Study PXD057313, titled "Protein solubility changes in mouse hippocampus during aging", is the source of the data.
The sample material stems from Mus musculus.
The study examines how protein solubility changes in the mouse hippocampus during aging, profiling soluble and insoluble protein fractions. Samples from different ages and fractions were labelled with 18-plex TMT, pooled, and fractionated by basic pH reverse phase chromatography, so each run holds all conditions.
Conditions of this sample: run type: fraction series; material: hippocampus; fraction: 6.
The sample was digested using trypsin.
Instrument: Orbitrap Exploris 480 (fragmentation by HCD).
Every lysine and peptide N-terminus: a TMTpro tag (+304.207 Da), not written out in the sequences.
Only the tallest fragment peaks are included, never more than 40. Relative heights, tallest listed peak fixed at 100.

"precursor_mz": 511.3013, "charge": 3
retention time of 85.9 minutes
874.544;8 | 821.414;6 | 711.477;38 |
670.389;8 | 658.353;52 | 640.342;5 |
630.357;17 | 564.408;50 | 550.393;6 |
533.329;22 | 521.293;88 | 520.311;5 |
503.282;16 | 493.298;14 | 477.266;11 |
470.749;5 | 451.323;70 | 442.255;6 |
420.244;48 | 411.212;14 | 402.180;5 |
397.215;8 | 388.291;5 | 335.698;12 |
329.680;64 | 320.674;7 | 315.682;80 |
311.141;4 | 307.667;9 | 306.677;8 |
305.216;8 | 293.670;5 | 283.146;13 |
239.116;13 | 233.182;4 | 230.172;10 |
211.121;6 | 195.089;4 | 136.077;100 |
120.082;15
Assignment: DTHYFIK, 0.99
Theoretical neutral mass: 1530.8692 Da; Precursor mass error: +8.4 ppm; Matched intensity: 76%; Cleavages seen: 6 of 6; Measured neutral mass: 1530.882 Da
Assignments:
- y(1), 451.323
- y(2), 564.408
- y(3), 711.477
- y(4), 874.544
- b(1), 420.244
- b(2), 521.293
- b(3), 658.353
- b(3)^2, 329.680
- b(4), 821.414
- b(4)^2, 411.212
- b(2)-H2O, 503.282
- b(3)-H2O, 640.342
- b(3)-H2O^2, 320.674
- a(2), 493.298
- a(3), 630.357
- int(TH-CO), 211.121
- int(TH), 239.116
- int(YF-CO), 283.146
- int(YF), 311.141
- int(THY), 402.180
- immonium F, 120.082
- immonium Y, 136.077
- tag ion, 305.216